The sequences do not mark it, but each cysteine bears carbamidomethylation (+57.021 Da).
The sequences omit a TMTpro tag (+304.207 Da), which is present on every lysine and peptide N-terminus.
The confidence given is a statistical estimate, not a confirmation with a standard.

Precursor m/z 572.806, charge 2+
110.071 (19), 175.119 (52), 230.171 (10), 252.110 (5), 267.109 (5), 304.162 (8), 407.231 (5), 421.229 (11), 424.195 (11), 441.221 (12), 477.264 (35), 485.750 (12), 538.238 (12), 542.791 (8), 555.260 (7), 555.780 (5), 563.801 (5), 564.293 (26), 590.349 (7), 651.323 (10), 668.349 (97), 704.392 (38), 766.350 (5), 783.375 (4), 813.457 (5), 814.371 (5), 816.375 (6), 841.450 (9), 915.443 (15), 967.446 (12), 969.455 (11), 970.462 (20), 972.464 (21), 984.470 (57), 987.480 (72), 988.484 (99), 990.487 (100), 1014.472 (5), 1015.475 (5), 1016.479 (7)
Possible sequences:
1) GDINHER, very strong, 99%
PTMs: only the fixed ones | Molecular formula: C41[13C]7H78N14[15N]2O16 | Theoretical neutral mass: 1143.5957 Da | Matched intensity: 46% | Backbone bonds with an ion: 6 of 6 | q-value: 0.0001 | Species: Mus musculus | Neutral mass: 1143.597 Da
Fragment ions:
m/z 175.119: y1
m/z 304.162: y2
m/z 441.221: y3
m/z 555.260: y4
m/z 668.349: y5
m/z 783.375: y6
m/z 477.264: b2
m/z 590.349: b3
m/z 704.392: b4
m/z 841.450: b5
m/z 421.229: b5 2+
m/z 485.750: b6 2+
m/z 424.195: y3-NH3
m/z 538.238: y4-NH3
m/z 651.323: y5-NH3
m/z 766.350: y6-NH3
m/z 813.457: a5
m/z 563.801: parent-H2O 2+
m/z 564.293: parent-NH3 2+
m/z 252.110: internal-NH
m/z 267.109: internal-HE
m/z 110.071: H immonium

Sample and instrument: The sample derives from Mus musculus. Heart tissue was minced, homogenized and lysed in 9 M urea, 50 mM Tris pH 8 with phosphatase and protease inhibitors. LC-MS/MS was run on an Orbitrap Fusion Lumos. Recorded for this sample: material: heart. The peptides result from digestion with trypsin. Data were collected with HCD fragmentation on Orbitrap Fusion Lumos.